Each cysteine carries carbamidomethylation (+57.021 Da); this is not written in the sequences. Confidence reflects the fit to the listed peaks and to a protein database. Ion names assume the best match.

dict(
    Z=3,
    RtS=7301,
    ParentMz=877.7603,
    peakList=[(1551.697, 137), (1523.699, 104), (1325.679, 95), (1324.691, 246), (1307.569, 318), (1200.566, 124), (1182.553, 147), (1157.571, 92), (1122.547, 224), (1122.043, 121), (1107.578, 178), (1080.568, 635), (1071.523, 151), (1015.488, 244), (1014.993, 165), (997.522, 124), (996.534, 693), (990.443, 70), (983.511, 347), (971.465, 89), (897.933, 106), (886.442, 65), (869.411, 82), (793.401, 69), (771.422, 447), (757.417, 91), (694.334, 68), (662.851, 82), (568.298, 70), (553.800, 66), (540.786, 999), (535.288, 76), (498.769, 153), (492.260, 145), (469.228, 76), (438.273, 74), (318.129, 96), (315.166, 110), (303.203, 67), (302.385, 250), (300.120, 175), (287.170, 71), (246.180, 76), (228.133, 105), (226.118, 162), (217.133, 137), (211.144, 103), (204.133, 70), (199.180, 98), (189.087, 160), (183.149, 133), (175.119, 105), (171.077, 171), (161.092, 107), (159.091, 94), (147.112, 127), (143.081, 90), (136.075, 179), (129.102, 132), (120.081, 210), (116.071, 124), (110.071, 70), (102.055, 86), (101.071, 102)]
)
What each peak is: 540.786 is y9^2, 1080.568 is y9, 983.511 is y8, 1307.569 is b12, 1324.691 is y11, 1015.488 is y17^2+i, 1122.547 is y19^2+i, 120.081 is imm F, 136.075 is imm Y, 300.120 is b3-18, 171.077 is b2-18, 1014.993 is y17^2, 189.087 is b2, 1071.523 is y18^2, 492.260 is y8^2, 1551.697 is b14, 129.102 is y1-18, 147.112 is y1, 1122.043 is y19^2, 161.092 is a2, 897.933 is y15^2, 1523.699 is a14, 318.129 is b3, 1325.679 is y11+i, 1157.571 is y20^2, 757.417 is y6, 971.465 is y16^2, 102.055 is imm E, 662.851 is y11^2, 246.180 is y2
Best match: STEATLSFGYLDPFPPEERPEVK + a sodium ion in place of a proton (+21.982 Da) (site open) (90%)
Protein match: Contactin-1 (Cntn1, P12960); Measured neutral mass: 2630.259 Da

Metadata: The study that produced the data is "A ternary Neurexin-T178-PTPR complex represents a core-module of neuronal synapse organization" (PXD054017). The study's record names Mus musculus and Rattus norvegicus. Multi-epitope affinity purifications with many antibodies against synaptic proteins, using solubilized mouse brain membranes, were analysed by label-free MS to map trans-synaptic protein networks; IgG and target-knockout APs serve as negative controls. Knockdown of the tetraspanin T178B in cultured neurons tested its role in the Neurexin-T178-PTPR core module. Cleaved with trypsin. Frag. method: HCD.